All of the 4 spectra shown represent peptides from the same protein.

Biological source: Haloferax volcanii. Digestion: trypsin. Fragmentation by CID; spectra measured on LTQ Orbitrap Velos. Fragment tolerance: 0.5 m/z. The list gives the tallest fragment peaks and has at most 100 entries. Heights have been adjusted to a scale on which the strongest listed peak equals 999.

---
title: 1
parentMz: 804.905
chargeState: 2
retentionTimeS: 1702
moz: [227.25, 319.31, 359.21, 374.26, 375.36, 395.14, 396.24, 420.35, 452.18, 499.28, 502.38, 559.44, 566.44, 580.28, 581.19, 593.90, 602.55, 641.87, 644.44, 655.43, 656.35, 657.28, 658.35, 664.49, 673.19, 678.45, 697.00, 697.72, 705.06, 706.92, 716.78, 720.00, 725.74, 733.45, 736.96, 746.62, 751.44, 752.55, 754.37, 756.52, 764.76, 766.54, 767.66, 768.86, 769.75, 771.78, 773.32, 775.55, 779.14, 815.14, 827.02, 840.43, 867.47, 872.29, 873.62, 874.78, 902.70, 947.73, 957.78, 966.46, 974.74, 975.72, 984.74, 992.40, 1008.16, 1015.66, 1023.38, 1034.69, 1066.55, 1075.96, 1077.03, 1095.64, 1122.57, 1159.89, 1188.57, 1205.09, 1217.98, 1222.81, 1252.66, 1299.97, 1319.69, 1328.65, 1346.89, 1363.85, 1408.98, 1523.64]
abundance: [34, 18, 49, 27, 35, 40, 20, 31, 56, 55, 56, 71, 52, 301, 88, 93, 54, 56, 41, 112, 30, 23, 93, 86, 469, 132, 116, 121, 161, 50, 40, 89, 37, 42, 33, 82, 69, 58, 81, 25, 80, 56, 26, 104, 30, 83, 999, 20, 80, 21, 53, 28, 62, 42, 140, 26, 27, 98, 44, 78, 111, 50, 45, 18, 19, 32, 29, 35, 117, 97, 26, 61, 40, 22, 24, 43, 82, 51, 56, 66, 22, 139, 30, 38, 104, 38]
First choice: SIGEM(ox)TTSNLGKQAR [98%]
Peaks accounted for:
374.26	y3
502.38	y4
559.44	y5
705.06	y13²⁺
873.62	y8
874.78	y8 isotope
957.78	y9-NH3
974.74	y9
975.72	y9 isotope
1075.96	y10
1077.03	y10 isotope
1217.98	b12-H2O
1222.81	y11
1346.89	b13-NH3
1363.85	b13
1408.98	y13

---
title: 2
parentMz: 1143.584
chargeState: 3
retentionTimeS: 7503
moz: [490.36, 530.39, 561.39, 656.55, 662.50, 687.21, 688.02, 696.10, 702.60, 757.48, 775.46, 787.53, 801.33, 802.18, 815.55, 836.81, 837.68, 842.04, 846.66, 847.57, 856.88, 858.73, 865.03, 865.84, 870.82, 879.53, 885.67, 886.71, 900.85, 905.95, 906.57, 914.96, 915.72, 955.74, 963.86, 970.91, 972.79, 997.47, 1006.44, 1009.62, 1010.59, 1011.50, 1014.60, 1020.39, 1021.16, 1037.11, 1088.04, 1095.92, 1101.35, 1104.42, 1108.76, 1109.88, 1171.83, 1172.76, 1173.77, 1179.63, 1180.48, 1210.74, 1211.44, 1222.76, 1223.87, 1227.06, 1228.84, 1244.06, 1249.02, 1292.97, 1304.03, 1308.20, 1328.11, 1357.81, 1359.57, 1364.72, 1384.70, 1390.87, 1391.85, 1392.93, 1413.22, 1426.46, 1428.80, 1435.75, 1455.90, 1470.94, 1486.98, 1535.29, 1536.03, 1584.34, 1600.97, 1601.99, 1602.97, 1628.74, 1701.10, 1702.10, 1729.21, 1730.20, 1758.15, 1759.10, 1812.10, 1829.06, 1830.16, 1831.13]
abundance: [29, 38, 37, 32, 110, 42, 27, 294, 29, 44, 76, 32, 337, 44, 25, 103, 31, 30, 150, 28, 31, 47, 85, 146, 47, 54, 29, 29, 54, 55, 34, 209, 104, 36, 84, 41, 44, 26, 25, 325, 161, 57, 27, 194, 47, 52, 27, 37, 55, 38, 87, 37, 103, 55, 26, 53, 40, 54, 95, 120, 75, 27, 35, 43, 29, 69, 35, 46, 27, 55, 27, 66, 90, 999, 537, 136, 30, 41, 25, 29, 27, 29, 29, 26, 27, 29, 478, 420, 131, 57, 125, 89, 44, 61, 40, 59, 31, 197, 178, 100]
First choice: SLAEMGLIEKVGEEDVGAPIPANVYALTAEGER [99%]
Peaks accounted for:
490.36	y4
561.39	y5
662.50	y6
696.10	y13²⁺
702.60	b7
775.46	y7
801.33	y15²⁺ or b15²⁺
815.55	b8
836.81	y16²⁺
846.66	y8
847.57	y8 isotope
865.03	y17²⁺
914.96	y18²⁺ or b18²⁺
963.86	b19²⁺
1009.62	y9
1010.59	y9 isotope
1020.39	b20²⁺
1101.35	y21²⁺
1104.42	b22²⁺
1108.76	y10
1109.88	y10 isotope
1171.83	b11
1172.76	b11 isotope
1222.76	y11
1223.87	y11 isotope
1228.84	b12
1357.81	b13
1384.70	b27²⁺
1390.87	y13
1391.85	y13 isotope
1600.97	y15
1701.10	b16
1702.10	b16 isotope
1729.21	y17
1758.15	b17
1829.06	b18
1830.16	b18 isotope

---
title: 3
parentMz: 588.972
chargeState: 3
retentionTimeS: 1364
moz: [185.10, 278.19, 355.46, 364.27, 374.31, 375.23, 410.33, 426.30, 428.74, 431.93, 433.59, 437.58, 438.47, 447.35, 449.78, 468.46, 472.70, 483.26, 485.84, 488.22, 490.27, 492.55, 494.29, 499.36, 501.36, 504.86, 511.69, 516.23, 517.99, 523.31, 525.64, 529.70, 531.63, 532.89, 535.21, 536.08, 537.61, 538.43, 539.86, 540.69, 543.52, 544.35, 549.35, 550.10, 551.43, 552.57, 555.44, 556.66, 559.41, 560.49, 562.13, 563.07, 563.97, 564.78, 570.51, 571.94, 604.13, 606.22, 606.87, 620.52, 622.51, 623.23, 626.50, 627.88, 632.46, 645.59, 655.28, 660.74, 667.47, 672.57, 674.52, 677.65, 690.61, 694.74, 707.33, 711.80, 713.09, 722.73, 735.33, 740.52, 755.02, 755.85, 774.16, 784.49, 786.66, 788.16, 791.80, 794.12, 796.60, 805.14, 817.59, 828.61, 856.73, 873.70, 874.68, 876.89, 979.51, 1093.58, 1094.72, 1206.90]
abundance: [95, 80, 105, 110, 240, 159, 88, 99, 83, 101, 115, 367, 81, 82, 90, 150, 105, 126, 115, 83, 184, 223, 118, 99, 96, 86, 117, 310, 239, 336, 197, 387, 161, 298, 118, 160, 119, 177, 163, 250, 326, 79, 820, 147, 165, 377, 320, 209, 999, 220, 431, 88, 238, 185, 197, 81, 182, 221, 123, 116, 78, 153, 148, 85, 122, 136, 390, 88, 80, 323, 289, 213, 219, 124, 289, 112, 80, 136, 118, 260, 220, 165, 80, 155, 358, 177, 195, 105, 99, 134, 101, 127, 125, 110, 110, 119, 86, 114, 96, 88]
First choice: RSIGEM(ox)TTSNLGKQAR [99%]
Peaks accounted for:
374.31	y3
437.58	y8²⁺
488.22	y9²⁺
490.27	b9²⁺
538.43	y10²⁺ or b10-H2O²⁺
543.52	b5
544.35	b5 isotope
559.41	y5
560.49	y5 isotope
604.13	b11²⁺
632.46	b12²⁺
672.57	y6
786.66	y7
805.14	y15²⁺
873.70	y8
979.51	b9
1093.58	b10
1094.72	b10 isotope

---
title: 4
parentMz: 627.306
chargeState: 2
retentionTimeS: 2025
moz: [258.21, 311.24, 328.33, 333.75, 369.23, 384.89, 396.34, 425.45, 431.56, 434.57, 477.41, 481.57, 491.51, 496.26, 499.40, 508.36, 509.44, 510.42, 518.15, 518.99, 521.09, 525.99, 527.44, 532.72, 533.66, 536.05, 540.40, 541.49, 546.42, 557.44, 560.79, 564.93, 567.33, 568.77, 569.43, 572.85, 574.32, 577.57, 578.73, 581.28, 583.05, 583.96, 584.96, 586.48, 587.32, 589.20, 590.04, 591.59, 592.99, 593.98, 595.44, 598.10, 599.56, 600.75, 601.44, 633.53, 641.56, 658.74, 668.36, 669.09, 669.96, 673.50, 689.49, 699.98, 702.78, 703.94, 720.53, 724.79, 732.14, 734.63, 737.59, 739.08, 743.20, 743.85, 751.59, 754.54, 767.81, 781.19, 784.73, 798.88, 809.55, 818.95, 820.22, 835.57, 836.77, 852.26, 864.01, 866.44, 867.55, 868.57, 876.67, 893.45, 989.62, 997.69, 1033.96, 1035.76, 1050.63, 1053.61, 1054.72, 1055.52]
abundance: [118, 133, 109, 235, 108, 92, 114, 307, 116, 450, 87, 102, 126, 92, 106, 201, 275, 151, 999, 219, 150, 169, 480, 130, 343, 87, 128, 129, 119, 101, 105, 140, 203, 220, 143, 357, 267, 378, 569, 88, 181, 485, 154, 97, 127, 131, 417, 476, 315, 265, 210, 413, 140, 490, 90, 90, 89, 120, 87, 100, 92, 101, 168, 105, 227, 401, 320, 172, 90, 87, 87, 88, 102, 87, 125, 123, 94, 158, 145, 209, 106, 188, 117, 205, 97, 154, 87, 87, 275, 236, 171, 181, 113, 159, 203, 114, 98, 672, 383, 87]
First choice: SIGEM(ox)TTSNLGK [99%]
Peaks accounted for:
258.21	b3
369.23	b4-H2O
434.57	y8²⁺
518.15	y5
518.99	y5 isotope
527.44	y10²⁺
583.96	y11²⁺
720.53	y7
867.55	y8
1050.63	b10
1053.61	y10
1054.72	y10 isotope

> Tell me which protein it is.
Winged helix-turn-helix transcriptional regulator (JK351_19885, A0A8T5CSR3).

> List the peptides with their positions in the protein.
RSIGEMTTSNLGKQAR (29-44), SIGEMTTSNLGK (30-41), SIGEMTTSNLGKQAR (30-44), SLAEMGLIEKVGEEDVGAPIPANVYALTAEGER (45-77).

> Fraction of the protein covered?
42%, that is 49 of 118 residues.